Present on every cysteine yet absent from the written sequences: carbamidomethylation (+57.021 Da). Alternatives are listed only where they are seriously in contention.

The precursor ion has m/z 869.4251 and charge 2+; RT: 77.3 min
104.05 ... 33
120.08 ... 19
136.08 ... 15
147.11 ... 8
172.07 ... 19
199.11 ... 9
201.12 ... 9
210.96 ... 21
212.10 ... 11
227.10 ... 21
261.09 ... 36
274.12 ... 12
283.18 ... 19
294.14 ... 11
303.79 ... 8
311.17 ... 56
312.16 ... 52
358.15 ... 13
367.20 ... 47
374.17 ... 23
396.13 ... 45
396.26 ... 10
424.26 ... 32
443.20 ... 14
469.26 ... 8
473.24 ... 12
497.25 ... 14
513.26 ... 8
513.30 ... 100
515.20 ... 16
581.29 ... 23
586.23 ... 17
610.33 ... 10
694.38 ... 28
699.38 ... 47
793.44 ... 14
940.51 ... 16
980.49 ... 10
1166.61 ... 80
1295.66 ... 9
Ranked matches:
1. (pyro)-QSLMEPEFVITDFAK | 99%
Formula: C80H120N16O25S; Error: +1.5 ppm; Explained intensity: 37%; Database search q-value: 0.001; Source protein: E1 ubiquitin-activating enzyme (LOC116294644, A0A6P8HP33); Stretches of unproven order: Q1-L3, P6-E7, T11-A14
Fragment matches: 1166.61 y10, 312.16 b3, 104.05 immonium M, 694.38 y6, 581.29 y5, 374.17 int. LME, 120.08 immonium F, 940.51 y8, 793.44 y7, 443.20 b4, 473.24 int. PEFV, 294.14 b3-H2O, 201.12 y2-NH3, 1295.66 y11, 147.11 y1

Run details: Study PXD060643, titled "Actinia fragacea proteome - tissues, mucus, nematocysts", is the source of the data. The sample was prepared from Actinia fragacea. The peptides result from digestion with trypsin. Setup: Q Exactive HF, HCD.